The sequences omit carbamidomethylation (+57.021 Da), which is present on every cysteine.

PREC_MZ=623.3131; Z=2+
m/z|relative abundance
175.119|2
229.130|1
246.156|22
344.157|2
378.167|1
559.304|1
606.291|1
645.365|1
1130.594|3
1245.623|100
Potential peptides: {"DRVN[Deamidated]DALNATR": "low"}
Explained peaks: 175.119 y1 | 645.365 y6 | 1130.594 y10 | 1245.623 precursor

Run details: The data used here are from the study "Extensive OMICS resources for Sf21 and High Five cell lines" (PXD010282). Species in the dataset: Spodoptera frugiperda and Trichoplusia ni. Sample details: strain: High Five; material: cells; extract: tryptic peptides, high pH reversed-phase prefractionated; method: MaxQuant Andromeda peak list, HCD FTMS. Digest: trypsin. The software merged each recognised isotope cluster into one peak at charge 1.